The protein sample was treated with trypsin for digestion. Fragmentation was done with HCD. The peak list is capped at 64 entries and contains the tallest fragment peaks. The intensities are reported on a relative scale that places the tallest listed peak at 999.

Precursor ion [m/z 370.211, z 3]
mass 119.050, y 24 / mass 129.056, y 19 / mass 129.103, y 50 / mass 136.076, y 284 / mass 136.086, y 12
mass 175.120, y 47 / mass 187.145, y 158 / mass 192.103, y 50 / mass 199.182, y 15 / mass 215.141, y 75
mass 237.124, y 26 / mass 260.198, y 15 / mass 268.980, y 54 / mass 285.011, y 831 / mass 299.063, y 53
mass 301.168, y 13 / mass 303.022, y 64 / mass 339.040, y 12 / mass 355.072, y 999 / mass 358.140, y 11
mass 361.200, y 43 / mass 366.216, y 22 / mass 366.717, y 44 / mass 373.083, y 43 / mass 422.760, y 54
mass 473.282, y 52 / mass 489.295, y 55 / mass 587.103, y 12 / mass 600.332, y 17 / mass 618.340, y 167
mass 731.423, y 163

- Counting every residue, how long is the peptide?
  Residues: 8.

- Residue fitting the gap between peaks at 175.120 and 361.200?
  Difference 186.080, in line with tryptophan (W) (residue mass 186.079).

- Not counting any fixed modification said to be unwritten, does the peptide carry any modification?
  Nope.

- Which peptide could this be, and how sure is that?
  YTLIEKWR, 99%

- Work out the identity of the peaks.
  136.08 imm. Y
618.34 y4
731.42 y5
489.30 y3
422.76 y6++
473.28 y7++
175.12 y1
361.20 y2
237.12 a2
366.22 y5++
600.33 y4-H2O

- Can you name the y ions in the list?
  y1, y2, y3, y4, y5, y6 and y7.